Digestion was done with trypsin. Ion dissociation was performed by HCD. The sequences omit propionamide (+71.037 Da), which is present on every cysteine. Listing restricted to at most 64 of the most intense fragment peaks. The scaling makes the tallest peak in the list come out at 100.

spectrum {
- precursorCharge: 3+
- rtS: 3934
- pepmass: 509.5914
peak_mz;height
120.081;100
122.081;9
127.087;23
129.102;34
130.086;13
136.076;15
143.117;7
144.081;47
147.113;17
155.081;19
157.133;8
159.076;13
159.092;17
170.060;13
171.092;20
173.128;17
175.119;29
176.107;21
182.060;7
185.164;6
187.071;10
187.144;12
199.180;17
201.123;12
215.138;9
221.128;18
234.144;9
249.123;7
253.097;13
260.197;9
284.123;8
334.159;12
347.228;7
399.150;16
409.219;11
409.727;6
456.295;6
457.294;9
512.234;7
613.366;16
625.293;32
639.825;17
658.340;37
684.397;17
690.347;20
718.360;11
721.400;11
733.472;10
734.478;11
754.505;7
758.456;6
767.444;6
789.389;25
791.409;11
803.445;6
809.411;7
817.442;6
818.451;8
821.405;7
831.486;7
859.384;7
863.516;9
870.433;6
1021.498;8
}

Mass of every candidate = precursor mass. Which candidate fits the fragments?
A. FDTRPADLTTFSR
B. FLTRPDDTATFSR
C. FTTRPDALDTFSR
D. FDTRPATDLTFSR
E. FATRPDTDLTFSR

(C)

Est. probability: 99%
Marked peaks: 120.08 [Imm-F], 625.29 [y5], 175.12 [y1], 789.39 [b7], 690.35 [y12^2], 221.13 [a2], 639.83 [y11^2], 409.22 [y3], 791.41 [y7-H2O], 1021.50 [y9], 284.12 [int. PDA], 512.23 [int. PDALD], 249.12 [b2], 809.41 [y7]